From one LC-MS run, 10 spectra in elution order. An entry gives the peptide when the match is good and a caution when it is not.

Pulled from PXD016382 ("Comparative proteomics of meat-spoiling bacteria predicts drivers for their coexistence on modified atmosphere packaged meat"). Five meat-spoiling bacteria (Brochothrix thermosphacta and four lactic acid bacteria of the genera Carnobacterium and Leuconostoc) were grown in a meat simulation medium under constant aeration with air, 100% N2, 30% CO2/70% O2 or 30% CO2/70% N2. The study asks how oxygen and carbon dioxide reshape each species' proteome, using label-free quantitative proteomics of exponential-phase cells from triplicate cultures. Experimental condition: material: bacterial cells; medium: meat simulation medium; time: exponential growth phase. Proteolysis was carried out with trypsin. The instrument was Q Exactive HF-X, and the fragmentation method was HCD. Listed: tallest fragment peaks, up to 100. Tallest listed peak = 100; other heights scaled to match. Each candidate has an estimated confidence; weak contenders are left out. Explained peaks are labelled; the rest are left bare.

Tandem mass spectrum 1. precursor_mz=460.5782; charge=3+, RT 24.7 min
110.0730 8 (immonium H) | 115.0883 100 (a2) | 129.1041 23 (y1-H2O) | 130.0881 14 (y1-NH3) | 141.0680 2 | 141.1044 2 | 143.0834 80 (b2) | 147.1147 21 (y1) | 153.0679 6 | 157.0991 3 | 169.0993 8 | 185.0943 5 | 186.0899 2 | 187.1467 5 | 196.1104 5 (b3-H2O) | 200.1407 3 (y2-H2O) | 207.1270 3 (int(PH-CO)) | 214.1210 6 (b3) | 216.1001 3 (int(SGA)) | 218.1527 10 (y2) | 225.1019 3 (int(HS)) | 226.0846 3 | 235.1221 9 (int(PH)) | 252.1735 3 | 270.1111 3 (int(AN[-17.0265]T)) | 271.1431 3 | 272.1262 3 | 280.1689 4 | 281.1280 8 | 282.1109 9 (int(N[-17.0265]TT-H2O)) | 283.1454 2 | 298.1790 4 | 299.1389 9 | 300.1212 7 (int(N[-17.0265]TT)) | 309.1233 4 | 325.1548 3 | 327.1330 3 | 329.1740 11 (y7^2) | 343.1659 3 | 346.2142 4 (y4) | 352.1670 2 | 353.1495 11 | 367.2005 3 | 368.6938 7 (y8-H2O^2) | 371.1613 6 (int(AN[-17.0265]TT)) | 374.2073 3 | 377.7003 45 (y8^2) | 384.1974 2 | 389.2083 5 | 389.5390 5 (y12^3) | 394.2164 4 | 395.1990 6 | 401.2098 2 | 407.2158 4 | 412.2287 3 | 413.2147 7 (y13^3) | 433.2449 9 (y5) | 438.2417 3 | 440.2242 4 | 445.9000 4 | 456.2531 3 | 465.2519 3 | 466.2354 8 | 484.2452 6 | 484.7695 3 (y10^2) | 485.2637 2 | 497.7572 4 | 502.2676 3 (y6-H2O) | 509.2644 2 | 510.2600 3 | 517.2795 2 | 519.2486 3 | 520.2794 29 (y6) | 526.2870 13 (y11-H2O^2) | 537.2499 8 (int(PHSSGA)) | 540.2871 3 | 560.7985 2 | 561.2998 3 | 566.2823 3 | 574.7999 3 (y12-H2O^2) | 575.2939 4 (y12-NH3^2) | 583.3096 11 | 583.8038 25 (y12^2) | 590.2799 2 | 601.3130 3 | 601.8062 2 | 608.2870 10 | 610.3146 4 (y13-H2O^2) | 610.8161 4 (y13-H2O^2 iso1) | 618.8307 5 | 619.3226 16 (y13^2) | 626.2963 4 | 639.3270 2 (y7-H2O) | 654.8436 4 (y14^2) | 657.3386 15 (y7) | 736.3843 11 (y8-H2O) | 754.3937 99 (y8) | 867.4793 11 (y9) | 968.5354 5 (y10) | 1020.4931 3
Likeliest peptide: AAAN[-17.0265]TTLPHSSGAAK (weak)

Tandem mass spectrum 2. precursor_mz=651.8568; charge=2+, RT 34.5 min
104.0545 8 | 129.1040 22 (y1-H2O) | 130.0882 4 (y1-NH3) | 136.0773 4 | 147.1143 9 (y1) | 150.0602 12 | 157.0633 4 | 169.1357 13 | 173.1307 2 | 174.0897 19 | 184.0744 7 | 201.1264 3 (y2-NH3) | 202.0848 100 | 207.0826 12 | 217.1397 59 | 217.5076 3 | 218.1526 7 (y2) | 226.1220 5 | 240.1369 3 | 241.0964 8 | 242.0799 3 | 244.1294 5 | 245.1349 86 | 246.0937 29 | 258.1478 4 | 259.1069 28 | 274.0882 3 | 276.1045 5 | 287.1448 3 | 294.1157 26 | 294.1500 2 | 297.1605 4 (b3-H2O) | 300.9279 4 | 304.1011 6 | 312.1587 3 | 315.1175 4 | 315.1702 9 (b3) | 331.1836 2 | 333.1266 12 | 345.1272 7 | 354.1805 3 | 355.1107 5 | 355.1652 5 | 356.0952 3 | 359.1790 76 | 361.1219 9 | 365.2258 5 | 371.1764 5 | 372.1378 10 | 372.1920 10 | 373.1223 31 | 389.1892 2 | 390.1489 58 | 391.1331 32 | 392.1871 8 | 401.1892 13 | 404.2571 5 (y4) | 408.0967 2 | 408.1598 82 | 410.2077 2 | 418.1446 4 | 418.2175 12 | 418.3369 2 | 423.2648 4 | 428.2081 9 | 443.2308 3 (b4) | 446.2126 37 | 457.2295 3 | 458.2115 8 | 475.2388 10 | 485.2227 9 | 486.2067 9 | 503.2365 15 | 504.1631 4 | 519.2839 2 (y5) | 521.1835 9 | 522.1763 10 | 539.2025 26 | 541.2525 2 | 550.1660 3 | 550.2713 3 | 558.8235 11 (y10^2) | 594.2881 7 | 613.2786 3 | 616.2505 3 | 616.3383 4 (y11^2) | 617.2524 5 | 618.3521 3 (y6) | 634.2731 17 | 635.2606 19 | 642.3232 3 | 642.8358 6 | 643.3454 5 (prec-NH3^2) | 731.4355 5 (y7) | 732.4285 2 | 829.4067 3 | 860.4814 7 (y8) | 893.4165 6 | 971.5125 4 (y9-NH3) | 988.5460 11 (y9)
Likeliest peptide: AN[+0.9840]KQELVDSVAK (strong)
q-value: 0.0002 | Order not fixed by the main ion series: S9-V10

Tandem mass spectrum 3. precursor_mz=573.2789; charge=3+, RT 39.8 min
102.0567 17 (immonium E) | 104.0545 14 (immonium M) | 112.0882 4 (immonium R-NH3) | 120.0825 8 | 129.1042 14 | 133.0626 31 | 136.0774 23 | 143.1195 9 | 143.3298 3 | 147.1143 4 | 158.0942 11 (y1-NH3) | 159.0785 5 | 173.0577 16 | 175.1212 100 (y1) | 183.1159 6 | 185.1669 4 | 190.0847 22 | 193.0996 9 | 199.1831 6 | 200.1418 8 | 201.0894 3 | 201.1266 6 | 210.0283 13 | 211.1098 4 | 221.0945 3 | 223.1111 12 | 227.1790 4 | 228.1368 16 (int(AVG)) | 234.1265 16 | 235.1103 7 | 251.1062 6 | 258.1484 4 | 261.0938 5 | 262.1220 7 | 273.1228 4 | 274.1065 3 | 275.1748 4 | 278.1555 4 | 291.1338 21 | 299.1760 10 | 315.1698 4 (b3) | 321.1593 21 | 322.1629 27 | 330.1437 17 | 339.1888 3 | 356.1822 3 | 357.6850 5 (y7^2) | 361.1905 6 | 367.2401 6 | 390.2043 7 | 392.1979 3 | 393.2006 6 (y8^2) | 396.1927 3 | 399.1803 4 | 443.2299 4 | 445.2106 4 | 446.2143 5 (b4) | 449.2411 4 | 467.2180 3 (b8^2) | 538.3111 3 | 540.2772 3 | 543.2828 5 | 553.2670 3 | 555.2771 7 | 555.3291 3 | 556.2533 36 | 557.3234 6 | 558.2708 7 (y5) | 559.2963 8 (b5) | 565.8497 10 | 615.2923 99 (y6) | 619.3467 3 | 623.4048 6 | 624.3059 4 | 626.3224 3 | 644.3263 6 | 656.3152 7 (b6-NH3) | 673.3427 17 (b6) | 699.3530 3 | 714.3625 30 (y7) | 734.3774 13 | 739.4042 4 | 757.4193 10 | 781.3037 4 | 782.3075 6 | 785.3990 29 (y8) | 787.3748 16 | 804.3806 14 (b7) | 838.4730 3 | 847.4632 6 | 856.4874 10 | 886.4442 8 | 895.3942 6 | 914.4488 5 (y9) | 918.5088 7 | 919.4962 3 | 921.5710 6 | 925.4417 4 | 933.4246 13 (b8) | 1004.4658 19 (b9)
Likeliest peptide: KGEMINMEAVGN[-17.0265]GQTR (weak); or KGEMINMEAVGNGQ[-17.0265]TR (very weak)
Positional isomers that this scan does not fully resolve.

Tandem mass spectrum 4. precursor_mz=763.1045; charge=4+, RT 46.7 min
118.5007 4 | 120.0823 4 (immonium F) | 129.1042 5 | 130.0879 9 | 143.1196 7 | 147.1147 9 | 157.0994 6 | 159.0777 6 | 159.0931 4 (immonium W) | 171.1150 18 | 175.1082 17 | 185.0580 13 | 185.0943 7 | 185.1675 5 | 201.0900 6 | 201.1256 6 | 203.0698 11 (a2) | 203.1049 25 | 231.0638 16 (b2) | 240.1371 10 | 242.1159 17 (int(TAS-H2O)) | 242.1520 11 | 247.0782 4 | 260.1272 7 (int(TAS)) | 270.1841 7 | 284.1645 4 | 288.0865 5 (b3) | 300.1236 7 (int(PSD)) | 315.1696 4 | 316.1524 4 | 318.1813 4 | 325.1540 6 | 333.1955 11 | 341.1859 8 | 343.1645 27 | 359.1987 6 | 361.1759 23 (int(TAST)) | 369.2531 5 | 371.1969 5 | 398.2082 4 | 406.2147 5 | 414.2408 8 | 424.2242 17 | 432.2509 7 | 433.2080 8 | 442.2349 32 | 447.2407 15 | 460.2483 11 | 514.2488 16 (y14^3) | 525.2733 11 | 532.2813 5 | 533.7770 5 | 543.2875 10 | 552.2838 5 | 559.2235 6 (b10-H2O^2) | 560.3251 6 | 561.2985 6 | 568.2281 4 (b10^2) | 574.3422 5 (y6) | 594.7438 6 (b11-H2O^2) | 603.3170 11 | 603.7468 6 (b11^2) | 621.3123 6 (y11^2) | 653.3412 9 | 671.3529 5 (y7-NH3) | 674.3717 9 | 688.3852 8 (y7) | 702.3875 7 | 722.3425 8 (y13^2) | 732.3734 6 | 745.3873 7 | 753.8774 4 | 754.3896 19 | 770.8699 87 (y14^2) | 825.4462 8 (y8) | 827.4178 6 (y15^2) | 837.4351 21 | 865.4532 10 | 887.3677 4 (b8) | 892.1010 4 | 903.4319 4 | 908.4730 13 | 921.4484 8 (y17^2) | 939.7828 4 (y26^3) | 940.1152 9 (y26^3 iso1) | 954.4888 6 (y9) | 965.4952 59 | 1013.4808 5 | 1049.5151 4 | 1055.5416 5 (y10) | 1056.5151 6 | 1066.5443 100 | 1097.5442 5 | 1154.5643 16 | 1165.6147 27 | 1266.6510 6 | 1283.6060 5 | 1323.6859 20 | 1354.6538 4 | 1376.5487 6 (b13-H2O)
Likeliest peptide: DDGSFEHVM[+15.9949]TASTIPSDWTEHNGSAALR isolated at M+2 (very strong)
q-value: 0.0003 | Order not fixed by the main ion series: S4-V8, M9-T10, S12-T13, S16-D17, G23-R28

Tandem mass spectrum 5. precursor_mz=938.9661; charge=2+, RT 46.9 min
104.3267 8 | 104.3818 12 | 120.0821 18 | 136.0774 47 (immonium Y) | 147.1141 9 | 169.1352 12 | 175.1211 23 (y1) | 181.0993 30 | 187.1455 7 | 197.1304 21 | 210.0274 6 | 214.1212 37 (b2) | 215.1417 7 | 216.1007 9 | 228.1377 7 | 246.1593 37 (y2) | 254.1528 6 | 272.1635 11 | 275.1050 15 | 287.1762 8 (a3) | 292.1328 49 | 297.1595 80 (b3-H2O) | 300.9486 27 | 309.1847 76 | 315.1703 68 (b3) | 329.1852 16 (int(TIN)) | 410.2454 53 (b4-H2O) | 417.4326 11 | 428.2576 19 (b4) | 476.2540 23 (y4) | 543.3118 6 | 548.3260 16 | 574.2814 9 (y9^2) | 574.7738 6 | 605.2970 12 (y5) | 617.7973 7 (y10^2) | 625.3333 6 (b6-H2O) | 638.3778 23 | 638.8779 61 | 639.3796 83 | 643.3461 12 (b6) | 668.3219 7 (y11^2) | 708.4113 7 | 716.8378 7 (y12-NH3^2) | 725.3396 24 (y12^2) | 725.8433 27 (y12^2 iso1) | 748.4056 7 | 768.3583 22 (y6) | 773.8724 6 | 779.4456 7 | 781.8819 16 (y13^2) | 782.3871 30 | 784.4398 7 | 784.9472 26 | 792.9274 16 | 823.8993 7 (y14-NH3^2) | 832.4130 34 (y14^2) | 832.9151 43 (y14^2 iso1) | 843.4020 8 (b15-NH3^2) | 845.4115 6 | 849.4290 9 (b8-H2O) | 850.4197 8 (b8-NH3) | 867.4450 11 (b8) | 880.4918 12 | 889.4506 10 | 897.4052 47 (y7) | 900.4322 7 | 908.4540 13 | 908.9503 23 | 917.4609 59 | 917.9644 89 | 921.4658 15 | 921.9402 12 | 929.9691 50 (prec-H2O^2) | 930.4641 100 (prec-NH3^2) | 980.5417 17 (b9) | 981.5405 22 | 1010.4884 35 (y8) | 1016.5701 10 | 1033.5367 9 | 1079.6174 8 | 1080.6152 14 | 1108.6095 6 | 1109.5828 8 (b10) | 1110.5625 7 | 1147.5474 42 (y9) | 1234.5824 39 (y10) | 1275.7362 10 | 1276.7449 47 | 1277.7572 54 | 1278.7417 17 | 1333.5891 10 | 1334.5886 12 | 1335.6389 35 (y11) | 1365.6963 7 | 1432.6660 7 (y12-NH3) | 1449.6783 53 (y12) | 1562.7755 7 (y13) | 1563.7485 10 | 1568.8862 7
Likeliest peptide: [+43.0058]-GITINTSHIEYETEAR (strong)
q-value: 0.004 | Order not fixed by the main ion series: G1-I2, T13-E14

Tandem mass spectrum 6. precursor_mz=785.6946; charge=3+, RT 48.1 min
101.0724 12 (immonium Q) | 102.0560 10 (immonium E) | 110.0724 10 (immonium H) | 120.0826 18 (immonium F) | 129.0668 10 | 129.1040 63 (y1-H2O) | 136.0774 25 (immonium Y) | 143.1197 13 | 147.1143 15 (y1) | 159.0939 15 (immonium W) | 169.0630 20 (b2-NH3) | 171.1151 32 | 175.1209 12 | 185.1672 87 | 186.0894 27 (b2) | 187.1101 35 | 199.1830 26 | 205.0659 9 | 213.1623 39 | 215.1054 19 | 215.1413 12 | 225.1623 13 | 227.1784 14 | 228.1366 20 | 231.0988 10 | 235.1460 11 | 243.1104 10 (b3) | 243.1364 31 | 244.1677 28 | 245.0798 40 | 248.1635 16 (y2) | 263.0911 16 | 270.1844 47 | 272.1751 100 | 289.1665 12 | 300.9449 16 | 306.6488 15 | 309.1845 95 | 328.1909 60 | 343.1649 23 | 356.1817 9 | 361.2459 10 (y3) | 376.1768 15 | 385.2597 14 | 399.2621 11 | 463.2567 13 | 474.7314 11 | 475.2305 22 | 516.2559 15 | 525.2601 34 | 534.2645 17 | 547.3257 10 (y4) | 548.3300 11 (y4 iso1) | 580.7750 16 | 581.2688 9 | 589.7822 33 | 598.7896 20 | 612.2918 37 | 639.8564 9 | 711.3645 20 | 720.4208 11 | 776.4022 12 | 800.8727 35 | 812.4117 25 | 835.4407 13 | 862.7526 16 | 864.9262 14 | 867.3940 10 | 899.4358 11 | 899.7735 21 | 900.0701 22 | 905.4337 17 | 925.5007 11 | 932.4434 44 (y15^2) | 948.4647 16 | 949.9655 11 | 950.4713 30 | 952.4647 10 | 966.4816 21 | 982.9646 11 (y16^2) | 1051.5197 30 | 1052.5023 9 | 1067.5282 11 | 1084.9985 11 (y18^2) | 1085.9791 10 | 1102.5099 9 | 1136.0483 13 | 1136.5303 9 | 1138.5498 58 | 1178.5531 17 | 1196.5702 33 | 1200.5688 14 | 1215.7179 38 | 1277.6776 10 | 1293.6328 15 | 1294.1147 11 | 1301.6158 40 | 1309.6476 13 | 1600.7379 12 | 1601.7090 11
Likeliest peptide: GQGM[+15.9949]TPENFEEHDGYVWLTK isolated at M+1 (strong)
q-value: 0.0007 | Order not fixed by the main ion series: G1-Q2, P6-V16

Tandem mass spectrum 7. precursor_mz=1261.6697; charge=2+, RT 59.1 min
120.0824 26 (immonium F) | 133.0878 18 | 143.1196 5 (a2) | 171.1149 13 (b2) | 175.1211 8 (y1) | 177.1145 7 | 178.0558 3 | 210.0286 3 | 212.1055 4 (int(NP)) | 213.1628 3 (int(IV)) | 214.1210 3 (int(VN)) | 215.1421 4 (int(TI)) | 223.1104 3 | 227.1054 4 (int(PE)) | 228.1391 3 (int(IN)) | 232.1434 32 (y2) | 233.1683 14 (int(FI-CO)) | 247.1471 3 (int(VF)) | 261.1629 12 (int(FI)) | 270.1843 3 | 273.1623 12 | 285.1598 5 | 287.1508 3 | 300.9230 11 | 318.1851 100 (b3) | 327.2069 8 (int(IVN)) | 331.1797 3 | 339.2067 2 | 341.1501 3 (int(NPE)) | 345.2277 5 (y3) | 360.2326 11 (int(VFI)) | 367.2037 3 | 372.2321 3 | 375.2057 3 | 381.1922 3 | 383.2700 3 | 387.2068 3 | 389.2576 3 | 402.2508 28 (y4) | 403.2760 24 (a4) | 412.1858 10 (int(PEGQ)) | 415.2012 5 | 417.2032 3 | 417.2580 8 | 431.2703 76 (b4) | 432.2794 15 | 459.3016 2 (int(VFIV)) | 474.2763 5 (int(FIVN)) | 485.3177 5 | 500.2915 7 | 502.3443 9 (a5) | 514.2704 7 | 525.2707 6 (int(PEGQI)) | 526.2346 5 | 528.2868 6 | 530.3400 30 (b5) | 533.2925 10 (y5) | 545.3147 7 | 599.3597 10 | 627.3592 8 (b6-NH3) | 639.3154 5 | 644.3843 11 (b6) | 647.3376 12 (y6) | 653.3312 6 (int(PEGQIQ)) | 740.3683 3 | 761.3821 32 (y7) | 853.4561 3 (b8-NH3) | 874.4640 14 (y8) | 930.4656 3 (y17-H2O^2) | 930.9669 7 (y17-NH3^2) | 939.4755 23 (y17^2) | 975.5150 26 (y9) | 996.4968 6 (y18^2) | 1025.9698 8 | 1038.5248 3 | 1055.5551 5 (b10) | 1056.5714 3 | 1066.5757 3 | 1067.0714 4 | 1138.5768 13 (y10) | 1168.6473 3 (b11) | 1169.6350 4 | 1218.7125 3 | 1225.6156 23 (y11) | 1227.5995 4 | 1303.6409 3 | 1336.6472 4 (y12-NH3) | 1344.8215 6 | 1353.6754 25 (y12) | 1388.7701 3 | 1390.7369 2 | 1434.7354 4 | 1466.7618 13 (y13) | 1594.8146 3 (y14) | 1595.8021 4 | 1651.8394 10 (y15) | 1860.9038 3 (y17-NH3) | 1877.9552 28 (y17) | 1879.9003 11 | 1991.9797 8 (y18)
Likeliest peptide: AVFIVNPEGQIQSYTINNMGIGR isolated at M+1 (very strong)
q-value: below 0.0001 | Order not fixed by the main ion series: A1-V2, P7-E8

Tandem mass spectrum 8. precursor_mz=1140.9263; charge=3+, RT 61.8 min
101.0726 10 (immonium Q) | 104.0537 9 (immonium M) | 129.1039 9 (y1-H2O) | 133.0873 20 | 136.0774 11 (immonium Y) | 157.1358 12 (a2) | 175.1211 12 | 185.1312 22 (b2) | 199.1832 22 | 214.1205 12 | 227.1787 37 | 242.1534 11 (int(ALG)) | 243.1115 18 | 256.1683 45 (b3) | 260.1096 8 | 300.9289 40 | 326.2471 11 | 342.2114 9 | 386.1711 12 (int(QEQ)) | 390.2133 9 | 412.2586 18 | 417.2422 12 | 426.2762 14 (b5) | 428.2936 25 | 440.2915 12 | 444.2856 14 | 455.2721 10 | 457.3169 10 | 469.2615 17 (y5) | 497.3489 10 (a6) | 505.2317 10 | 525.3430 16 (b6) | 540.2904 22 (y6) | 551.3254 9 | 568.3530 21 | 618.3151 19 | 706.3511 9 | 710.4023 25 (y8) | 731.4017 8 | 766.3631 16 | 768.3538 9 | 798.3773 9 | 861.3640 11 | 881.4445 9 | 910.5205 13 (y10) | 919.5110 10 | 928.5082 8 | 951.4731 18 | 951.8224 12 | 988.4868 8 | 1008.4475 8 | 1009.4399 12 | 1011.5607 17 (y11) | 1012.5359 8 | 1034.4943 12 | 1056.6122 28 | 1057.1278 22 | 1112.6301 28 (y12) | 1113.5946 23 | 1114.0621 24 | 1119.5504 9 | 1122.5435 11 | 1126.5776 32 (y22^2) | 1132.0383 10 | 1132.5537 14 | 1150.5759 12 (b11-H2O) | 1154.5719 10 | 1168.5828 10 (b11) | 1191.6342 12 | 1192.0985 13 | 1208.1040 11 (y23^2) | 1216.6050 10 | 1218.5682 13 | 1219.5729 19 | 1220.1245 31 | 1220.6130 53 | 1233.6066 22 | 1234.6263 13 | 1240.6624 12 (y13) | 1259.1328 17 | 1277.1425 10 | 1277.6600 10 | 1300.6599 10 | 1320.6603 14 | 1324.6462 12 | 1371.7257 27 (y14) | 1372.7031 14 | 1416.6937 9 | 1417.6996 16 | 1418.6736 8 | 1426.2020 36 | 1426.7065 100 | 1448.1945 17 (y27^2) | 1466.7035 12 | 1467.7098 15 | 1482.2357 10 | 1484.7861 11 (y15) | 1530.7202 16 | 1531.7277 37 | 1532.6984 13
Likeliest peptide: ALALGVTM[+15.9949]MTYPDAVQEQIMQTTSIAVAGAHGK isolated at M+1 (weak); or ALALGVTMM[+15.9949]TYPDAVQEQIMQTTSIAVAGAHGK isolated at M+1 (weak)
Positional isomers that this scan does not fully resolve.

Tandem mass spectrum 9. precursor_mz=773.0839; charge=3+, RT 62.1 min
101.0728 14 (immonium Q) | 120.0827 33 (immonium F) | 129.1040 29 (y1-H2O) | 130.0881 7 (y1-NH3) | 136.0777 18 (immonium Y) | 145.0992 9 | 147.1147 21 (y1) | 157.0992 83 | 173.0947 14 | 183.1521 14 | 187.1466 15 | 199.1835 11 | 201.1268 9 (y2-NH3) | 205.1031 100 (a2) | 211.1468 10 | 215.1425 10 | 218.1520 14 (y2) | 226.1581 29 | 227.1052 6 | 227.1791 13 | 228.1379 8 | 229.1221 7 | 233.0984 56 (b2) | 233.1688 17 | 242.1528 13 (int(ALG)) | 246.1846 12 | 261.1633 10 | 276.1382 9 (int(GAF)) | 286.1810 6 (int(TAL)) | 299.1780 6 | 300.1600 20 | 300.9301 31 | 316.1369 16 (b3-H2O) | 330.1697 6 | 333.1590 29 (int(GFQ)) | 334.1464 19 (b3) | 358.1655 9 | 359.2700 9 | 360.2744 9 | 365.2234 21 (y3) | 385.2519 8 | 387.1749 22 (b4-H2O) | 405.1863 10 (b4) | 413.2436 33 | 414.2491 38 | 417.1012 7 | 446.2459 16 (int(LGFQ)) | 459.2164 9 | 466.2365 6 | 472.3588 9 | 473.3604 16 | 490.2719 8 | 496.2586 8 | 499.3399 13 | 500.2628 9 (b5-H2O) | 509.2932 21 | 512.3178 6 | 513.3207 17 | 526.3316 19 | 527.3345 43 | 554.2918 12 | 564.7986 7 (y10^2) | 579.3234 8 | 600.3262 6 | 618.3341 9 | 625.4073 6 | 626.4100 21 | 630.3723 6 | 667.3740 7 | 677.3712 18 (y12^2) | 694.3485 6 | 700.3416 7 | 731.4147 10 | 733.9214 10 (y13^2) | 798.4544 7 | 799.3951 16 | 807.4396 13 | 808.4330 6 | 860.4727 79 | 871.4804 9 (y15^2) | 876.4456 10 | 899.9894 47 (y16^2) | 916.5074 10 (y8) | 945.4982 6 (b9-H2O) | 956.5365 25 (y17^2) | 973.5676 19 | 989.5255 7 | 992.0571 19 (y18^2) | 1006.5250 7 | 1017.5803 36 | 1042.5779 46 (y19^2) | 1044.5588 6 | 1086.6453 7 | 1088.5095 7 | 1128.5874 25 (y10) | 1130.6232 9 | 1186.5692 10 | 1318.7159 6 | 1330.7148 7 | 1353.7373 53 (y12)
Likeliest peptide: TMTALGFQIPKPDGAFYIFAK isolated at M+1 (very strong)
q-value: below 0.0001 | Order not fixed by the main ion series: T1-M2, F7-Q8, P10-K11, P12-D13, G14-I18

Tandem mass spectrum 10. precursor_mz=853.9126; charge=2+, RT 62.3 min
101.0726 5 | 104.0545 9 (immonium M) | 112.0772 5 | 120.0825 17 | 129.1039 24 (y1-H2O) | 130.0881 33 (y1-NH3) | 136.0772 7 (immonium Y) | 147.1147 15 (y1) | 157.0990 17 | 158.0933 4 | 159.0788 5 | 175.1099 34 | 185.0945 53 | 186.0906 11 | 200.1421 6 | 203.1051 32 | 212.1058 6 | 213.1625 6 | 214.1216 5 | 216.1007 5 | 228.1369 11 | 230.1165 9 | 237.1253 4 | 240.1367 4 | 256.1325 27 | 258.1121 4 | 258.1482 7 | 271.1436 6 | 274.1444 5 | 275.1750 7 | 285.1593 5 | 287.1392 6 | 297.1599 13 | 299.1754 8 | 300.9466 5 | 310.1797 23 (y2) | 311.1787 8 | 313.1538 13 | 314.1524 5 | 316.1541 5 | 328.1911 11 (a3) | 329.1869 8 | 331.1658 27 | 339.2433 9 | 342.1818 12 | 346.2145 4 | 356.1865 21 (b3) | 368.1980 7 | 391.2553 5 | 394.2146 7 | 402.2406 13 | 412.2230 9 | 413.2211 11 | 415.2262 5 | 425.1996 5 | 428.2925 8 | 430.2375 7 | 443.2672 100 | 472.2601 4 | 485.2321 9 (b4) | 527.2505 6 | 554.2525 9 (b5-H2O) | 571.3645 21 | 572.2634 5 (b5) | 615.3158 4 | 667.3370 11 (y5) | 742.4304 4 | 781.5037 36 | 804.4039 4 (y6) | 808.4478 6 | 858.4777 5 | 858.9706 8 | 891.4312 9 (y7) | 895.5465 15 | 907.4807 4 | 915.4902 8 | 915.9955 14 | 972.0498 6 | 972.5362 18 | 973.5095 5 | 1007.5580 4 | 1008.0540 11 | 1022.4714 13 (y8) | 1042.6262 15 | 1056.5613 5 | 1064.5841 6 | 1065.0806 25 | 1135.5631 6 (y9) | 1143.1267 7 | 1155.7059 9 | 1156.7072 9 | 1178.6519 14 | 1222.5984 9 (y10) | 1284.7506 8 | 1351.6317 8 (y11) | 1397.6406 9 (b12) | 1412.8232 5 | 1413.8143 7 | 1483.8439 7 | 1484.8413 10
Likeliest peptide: [+27.9949]-LDVESLMSHELDYK (strong)
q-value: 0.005 | Order not fixed by the main ion series: L1-V3, E10-D12